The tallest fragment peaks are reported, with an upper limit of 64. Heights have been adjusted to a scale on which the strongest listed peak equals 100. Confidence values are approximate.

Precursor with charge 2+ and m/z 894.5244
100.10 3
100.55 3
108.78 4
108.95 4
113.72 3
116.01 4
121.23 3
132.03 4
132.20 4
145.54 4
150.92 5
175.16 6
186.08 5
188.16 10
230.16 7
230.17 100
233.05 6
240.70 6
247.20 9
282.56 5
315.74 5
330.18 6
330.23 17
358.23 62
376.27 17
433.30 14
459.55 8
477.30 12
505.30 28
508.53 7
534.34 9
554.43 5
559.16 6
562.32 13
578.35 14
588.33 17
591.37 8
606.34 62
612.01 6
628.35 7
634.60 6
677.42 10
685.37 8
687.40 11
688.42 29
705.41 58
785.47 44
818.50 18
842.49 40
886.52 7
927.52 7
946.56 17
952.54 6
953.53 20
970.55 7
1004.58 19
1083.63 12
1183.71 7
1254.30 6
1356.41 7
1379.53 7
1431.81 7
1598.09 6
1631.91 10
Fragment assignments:
230.17	intact tag
606.34	b3
358.23	b1
705.41	b4
785.47	y6
842.49	y7
688.42	y5
505.30	b2
953.53	y8-NH3
818.50	b5
588.33	b3-H2O
376.27	y1
946.56	b6
330.23	a1
433.30	y2
578.35	a3
1083.63	y9
477.30	a2
687.40	b4-H2O
677.42	a4
534.34	y3
591.37	y4
970.55	y8
952.54	y8-H2O
First choice: [+229.1629]-QFTVIQGPPGTGK[+229.1629]
Match confidence: 99%
Next best: n/a
Chemical formula: C76[13C]8H136N18[15N]2O22; Share of listed intensity explained: 71%; Cleavages seen: 12 of 12; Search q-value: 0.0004; Protein: 3'-5' exoribonuclease HELZ2 (Helz2, E9QAM5); Stretches of unproven order: none

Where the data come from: The sample comes from Mus musculus. Sample details: strain: C57BL/6J; genotype: wild type. The digesting enzyme was trypsin. What were the spectra measured on? Orbitrap Fusion Lumos.